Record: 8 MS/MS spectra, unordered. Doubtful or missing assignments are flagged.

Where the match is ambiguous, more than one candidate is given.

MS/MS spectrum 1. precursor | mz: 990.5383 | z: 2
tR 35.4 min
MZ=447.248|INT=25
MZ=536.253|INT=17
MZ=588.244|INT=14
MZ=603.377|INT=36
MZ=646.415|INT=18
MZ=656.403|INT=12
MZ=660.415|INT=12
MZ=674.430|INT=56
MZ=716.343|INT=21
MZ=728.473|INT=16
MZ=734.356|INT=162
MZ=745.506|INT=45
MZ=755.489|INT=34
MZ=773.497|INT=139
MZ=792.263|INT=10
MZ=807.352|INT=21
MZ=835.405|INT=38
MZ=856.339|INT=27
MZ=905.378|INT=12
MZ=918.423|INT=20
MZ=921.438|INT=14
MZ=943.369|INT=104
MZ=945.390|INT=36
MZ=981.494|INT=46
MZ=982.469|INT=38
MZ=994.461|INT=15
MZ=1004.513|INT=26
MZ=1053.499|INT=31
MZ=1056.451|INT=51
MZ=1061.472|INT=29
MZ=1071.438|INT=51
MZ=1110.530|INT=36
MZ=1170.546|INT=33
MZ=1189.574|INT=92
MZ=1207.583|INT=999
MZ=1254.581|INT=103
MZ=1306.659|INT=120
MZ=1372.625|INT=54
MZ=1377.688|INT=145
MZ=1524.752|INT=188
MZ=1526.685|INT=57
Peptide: KTILFAVPGAFTPTC(pam)SQK (prob. 70%)
Fragment annotation: 536.253: y4 | 734.356: y6 | 835.405: y7 | 982.469: y8 | 1053.499: y9 | 1110.530: y10 | 1207.583: y11 | 1306.659: y12 | 1377.688: y13 | 1524.752: y14 | 603.377: b5 | 674.430: b6 | 773.497: b7 | 716.343: y6-18 | 1189.574: y11-18 | 656.403: b6-18 | 755.489: b7-18 | 588.244: internal-PTC(pam)SQ

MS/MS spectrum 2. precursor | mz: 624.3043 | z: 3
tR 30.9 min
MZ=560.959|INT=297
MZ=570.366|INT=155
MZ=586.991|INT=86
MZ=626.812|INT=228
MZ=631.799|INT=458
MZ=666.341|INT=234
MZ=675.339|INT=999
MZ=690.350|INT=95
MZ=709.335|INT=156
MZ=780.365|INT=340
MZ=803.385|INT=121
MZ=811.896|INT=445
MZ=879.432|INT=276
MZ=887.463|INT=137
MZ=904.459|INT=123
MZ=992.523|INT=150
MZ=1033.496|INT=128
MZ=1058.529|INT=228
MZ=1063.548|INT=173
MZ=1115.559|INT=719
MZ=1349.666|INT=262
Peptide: TFC(cam)IPHGGGGPGM(diox)GPIGVK (prob. 40%)
Fragment annotation: 570.366: y6 | 887.463: y9 | 1058.529: y12 | 1115.559: y13 | 626.812: y14(2+) | 1349.666: y15 | 675.339: y15(2+) | 811.896: y17(2+) | 803.385: y17-17(2+)

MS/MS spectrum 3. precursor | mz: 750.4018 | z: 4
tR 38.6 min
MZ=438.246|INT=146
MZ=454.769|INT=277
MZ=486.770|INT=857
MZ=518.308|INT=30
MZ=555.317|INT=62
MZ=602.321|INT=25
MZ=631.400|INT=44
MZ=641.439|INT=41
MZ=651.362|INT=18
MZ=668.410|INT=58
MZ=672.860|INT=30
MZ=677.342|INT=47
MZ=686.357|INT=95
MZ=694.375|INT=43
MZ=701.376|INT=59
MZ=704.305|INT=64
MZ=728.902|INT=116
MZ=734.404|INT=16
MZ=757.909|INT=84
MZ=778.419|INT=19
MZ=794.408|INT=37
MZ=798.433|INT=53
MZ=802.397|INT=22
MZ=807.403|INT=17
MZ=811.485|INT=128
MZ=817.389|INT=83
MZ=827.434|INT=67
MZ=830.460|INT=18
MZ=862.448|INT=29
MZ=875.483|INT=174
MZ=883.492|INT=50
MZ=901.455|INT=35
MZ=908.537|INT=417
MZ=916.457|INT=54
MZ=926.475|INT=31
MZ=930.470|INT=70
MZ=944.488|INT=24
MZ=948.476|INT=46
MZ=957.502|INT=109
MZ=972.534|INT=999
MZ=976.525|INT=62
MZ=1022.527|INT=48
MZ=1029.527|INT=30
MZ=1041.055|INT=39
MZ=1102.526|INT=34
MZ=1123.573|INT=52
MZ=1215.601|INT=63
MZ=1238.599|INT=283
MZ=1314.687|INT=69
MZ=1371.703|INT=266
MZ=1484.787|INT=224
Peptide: IGVGEVIKGW(diox)DQGILGSDGIPPM(ox)LTGGKR (prob. 35%)
Fragment annotation: 518.308: y5 | 631.400: y6 | 778.419: y7 | 875.483: y8 | 438.246: y8(2+) | 972.534: y9 | 486.770: y9(2+) | 672.860: y13(2+) | 701.376: y14(2+) | 757.909: y15(2+) | 555.317: b6 | 668.410: b7 | 1314.687: b12 | 1371.703: b13 | 686.357: b13(2+) | 1484.787: b14 | 957.502: b19(2+) | 811.485: y8-64 | 908.537: y9-64 | 677.342: b13-18(2+) | 862.448: b17-18(2+) | 948.476: b19-18(2+) | 734.404: parent-64(4+)

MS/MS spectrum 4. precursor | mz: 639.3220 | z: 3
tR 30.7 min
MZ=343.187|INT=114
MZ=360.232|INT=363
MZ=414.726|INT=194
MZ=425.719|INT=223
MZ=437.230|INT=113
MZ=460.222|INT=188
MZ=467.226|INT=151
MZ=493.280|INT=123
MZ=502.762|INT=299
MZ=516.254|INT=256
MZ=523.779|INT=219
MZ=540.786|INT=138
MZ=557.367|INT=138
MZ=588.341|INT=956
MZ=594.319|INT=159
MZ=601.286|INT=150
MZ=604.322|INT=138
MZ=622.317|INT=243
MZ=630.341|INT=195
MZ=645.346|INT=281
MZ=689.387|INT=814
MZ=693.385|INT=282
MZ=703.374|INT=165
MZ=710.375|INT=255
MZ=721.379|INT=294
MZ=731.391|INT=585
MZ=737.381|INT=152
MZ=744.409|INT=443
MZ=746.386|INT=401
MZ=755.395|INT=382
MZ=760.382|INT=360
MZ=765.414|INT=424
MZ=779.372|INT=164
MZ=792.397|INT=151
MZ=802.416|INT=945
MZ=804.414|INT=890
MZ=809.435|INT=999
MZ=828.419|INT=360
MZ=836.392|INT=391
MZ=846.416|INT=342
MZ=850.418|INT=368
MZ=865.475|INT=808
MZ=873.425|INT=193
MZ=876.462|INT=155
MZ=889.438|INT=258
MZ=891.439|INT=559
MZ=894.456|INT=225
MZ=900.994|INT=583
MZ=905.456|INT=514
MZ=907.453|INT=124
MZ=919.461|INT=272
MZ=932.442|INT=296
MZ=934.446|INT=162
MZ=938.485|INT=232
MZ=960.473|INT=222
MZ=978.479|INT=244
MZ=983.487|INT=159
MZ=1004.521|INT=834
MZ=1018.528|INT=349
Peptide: KTITLEVESSDTIDNVK, carrying an aluminium ion in place of three protons (+23.958 Da) at an undetermined site (prob. 90%)
Fragment annotation: 360.232: y3 | 588.341: y5 | 689.387: y6 | 804.414: y7 | 891.439: y8 | 978.479: y9 | 557.367: b5 | 710.375: b6 | 809.435: b7 | 938.485: b8 | 873.425: y8-18 | 437.230: y8-18(2+) | 960.473: y9-18 | 792.397: b7-17

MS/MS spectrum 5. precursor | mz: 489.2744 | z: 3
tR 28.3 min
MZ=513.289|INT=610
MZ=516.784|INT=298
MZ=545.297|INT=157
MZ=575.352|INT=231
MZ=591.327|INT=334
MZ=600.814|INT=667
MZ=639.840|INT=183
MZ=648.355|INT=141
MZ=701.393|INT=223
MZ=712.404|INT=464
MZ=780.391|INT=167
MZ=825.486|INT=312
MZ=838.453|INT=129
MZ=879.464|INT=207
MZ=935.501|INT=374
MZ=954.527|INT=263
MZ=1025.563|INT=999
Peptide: AVNGVAEIHSEIVK (prob. 90%)
Precursor mass error: +5.3 ppm
Intensity explained: 57%
Bond coverage: 6 of 13
Residues whose order the peaks leave open: A1-V2, G4-V5, H9-K14
Fragment annotation: 712.404: y6 | 825.486: y7 | 954.527: y8 | 1025.563: y9 | 513.289: y9(2+) | 591.327: y11(2+) | 648.355: y12(2+) | 639.840: y12-17(2+)

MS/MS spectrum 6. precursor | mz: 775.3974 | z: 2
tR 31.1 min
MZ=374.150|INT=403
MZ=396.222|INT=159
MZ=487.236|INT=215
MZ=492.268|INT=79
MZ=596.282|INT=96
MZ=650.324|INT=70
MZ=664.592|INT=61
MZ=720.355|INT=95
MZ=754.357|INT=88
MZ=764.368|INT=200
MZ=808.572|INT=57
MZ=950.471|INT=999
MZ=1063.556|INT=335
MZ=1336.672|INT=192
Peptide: NVC(cam)IIPVSAHGTNPA (prob. 90%)
Precursor mass error: +5.4 ppm
Intensity explained: 76%
Bond coverage: 6 of 14
Residues whose order the peaks leave open: N1-V2, P6-V7, S8-A9, H10-A15
Fragment annotation: 596.282: y6 | 754.357: y8 | 950.471: y10 | 1063.556: y11 | 1336.672: y13 | 374.150: b3 | 487.236: b4

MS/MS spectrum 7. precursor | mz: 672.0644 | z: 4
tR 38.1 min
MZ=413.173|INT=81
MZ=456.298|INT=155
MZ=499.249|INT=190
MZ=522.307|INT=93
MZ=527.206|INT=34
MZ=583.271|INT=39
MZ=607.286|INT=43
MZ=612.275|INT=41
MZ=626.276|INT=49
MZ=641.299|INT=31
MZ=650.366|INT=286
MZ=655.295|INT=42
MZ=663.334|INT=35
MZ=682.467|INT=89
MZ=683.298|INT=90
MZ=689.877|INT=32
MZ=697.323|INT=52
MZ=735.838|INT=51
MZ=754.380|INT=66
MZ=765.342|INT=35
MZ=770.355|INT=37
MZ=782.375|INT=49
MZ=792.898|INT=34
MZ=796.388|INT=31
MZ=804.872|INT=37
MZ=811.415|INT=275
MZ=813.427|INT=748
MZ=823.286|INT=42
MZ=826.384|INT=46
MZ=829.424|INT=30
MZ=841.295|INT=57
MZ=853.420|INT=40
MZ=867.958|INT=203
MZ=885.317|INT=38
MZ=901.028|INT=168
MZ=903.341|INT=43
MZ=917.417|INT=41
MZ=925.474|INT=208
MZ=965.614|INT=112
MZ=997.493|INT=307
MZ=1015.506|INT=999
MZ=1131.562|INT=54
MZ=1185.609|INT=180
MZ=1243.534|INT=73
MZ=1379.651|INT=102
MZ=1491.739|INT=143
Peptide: GVNPDEAVAYGAAVQGGILSGEGGDETK, carrying an aluminium ion in place of three protons (+23.958 Da) at an undetermined site (prob. 40%)
Fragment annotation: 903.341: y9 | 1243.534: y13 | 735.838: y15(2+) | 612.275: b6 | 683.298: b7 | 782.375: b8 | 853.420: b9 | 885.317: y9-18 | 826.384: y18-18(2+) | 765.342: b8-17 | 754.380: a8

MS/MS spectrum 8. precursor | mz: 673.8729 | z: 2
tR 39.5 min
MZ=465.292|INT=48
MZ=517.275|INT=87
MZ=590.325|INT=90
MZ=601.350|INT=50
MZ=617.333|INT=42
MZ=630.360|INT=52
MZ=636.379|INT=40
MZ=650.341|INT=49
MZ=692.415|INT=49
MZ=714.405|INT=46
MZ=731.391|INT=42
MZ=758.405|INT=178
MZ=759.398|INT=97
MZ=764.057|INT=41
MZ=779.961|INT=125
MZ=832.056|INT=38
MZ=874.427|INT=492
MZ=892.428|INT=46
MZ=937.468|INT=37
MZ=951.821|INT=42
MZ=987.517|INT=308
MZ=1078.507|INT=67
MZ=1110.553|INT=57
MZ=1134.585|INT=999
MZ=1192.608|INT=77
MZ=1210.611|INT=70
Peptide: IVFIDEIDAVGR (prob. 99%)
Precursor mass error: +5.3 ppm
Intensity explained: 64%
Bond coverage: 7 of 11
Residues whose order the peaks leave open: D8-R12
Fragment annotation: 517.275: y5 | 630.360: y6 | 759.398: y7 | 874.427: y8 | 987.517: y9 | 1134.585: y10 | 617.333: y11(2+)

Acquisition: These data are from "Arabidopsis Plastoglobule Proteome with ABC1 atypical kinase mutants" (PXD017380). Organism: Arabidopsis thaliana. Digested with trypsin. The experiment used Q Exactive as its mass spectrometer.